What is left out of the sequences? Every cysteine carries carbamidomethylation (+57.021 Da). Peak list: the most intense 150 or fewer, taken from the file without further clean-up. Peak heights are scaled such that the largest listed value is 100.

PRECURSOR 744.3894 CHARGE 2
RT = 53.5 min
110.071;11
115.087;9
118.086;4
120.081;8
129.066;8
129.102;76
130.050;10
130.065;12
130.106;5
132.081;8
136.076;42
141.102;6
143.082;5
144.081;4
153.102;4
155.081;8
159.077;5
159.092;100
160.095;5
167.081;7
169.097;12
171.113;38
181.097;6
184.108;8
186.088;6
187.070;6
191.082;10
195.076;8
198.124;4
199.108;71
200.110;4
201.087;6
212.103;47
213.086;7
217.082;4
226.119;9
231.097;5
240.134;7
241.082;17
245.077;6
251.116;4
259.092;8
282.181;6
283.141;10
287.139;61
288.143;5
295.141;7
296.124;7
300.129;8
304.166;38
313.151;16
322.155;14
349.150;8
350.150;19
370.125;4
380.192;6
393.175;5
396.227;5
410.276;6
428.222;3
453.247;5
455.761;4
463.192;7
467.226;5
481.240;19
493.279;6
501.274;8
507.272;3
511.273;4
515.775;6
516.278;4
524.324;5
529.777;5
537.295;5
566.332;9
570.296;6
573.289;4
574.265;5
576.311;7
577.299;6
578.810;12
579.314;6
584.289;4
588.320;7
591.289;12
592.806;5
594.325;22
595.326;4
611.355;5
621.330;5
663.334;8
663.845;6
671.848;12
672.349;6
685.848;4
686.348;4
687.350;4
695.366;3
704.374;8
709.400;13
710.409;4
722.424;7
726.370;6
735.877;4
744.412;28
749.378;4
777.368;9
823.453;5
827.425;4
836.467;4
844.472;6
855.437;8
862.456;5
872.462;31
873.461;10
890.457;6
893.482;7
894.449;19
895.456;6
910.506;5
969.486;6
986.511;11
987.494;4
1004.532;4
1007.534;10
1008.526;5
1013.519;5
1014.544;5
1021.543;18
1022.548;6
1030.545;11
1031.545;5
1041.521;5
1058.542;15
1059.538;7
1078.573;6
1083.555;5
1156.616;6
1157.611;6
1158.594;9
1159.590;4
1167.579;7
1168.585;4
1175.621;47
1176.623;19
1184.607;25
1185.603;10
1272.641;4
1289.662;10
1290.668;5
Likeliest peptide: TPNPALKNGQYWV, 0.98
Formula: C69H102N18O19; Monoisotopic mass: 1486.7569 Da; Mass error: +5.0 ppm; Explained intensity: 54%; Bond coverage: 11 of 12; Species: Homo sapiens; Observed mass: 1486.764 Da; Stretches of unproven order: T1-P2
What each peak is: 118.086 [y1]; 136.076 [imm. Y]; 141.102 [int(PA-CO)]; 159.092 [imm. W]; 160.095 [imm. W isotope]; 169.097 [int(PA)]; 171.113 [a2]; 181.097 [b2-H2O]; 184.108 [int(PN-CO)]; 186.088 [int(GQ)]; 199.108 [b2]; 200.110 [b2 isotope]; 212.103 [int(PN)]; 282.181 [int(PAL)]; 283.141 [int(NPA)]; 295.141 [b3-H2O]; 296.124 [b3-NH3]; 300.129 [int(NGQ)]; 304.166 [y2]; 313.151 [b3]; 322.155 [int(YW-CO)]; 349.150 [int(GQY)]; 350.150 [int(YW)]; 380.192 [int(PNPA)]; 393.175 [b4-NH3]; 396.227 [int(NPAL)]; 410.276 [int(PALK)]; 428.222 [int(KNGQ)]; 453.247 [a5]; 463.192 [int(NGQY)]; 467.226 [y3]; 481.240 [b5]; 493.279 [int(PNPAL)]; 511.273 [b10++]; 566.332 [a6]; 576.311 [b6-H2O]; 577.299 [b6-NH3]; 584.289 [b11-NH3++]; 588.320 [y10++]; 592.806 [b11++]; 594.325 [b6]; 595.326 [b6 isotope]; 685.848 [b12++]; 686.348 [b12++ isotope]; 722.424 [b7]; 735.877 [prec-NH3++]; 836.467 [b8]; 893.482 [b9]; 894.449 [y7]; 895.456 [y7 isotope]; 1007.534 [y8]; 1021.543 [b10]; 1022.548 [b10 isotope]; 1078.573 [y9]; 1156.616 [a11]; 1157.611 [a11 isotope]; 1158.594 [y10-NH3]; 1159.590 [y10-NH3 isotope]; 1167.579 [b11-NH3]; 1168.585 [b11-NH3 isotope]; 1175.621 [y10]; 1176.623 [y10 isotope]; 1184.607 [b11]; 1185.603 [b11 isotope]; 1272.641 [y11-NH3]; 1289.662 [y11]; 1290.668 [y11 isotope]

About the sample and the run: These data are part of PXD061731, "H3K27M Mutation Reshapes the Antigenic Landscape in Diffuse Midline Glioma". Sample origin: Homo sapiens. Conditions of this sample: strain: BT245; material: cells; genotype: H3K27M knockout (mutant H3F3A allele disrupted); health: diffuse midline glioma, H3K27-altered; treatment: untreated; medium: tumour stem medium; extract: HLA class I immunoprecipitation (W6/32). The samples were not digested with a protease. The fragmentation method was HCD, and the measurements were made on Orbitrap Exploris 480.